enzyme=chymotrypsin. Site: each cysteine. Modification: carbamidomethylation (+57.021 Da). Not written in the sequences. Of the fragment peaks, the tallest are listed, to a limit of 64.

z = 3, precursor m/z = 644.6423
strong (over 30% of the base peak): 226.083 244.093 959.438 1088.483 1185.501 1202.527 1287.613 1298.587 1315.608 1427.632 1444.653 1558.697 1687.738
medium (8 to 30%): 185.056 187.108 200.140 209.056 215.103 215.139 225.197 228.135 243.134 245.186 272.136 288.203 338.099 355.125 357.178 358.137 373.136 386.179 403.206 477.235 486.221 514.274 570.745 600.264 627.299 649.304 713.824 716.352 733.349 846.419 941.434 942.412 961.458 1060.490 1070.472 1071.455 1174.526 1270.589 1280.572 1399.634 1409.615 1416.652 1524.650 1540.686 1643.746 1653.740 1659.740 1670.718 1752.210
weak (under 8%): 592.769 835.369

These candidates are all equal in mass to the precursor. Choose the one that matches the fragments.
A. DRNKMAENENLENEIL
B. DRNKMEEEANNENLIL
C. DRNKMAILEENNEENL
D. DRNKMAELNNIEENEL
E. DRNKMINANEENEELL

Option A, DRNKMAENENLENEIL.

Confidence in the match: 99%
Marked peaks: 245.19 y2 | 1287.61 y11 | 272.14 b2 | 386.18 b3 | 514.27 b4 | 716.35 b6 | 959.44 b8 | 1088.48 b9 | 1202.53 b10 | 1315.61 b11 | 1444.65 b12 | 1558.70 b13 | 1687.74 b14 | 1270.59 y11-NH3 | 627.30 b5-H2O | 941.43 b8-H2O | 942.41 b8-NH3 | 1070.47 b9-H2O | 1071.46 b9-NH3 | 1185.50 b10-NH3 | 1298.59 b11-NH3 | 649.30 b11-H2O^2+ | 1427.63 b12-NH3 | 713.82 b12-H2O^2+ | 1540.69 b13-H2O | 1670.72 b14-NH3 | 835.37 b14-H2O^2+ | 1060.49 a9 | 1174.53 a10 | 1416.65 a12 | 1659.74 a14 | 200.14 int(NL-CO) | 215.14 int(LE-CO) | 226.08 int(EN-H2O) | 228.14 int(NL) | 243.13 int(LE) | 244.09 int(EN) | 355.13 int(ENE-H2O) | 357.18 int(ENL) | 358.14 int(NEN) | 373.14 int(ENE) | 486.22 int(ENLE)